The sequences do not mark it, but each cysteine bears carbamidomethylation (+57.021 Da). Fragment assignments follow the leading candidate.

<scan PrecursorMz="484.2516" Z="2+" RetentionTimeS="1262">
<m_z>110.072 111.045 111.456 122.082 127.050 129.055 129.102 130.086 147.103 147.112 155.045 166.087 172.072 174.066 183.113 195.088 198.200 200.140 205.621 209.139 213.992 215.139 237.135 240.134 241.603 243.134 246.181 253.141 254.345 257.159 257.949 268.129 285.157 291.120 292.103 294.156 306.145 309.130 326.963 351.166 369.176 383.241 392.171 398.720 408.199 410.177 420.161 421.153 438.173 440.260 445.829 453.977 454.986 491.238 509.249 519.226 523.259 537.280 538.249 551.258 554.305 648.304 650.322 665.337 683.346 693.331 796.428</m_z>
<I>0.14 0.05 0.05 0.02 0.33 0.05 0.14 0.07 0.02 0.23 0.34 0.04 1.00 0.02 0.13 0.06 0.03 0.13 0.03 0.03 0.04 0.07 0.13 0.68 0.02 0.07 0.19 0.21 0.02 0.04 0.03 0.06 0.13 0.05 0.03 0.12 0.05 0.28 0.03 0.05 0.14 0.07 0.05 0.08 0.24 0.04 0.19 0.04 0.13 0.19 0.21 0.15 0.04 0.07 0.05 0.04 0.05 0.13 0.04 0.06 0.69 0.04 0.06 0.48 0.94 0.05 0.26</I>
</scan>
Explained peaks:
* 147.112 = y1 +K
* 246.181 = y2 +V
* 383.241 = y3 +H
* 440.260 = y4 +G
* 554.305 = y5 +N
* 683.346 = y6 +E
* 796.428 = y7 +I
* 398.720 = y7^2+
* 172.072 = b2 +GN
* 285.157 = b3 +I
* 129.102 = y1-H2O
* 130.086 = y1-NH3
* 537.280 = y5-NH3
* 665.337 = y6-H2O
* 155.045 = b2-NH3
* 268.129 = b3-NH3
* 257.159 = a3
* 195.088 = int. GH
* 209.139 = int. HV-CO
* 215.139 = int. IE-CO
* 237.135 = int. HV
* 243.134 = int. IE
* 294.156 = int. GHV
* 309.130 = int. NGH
* 408.199 = int. NGHV
* 438.173 = int. ENGH
* 110.072 = imm. H
Candidates, best first: {"GNIENGHVK": 0.99}
Molecular formula: C40H66N14O14 | Error: +0.4 ppm | Intensity explained: 65% | Order taken from the database: G1-N2

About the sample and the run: Organism(s): Homo sapiens. Protease used: trypsin. Fragmentation = HCD.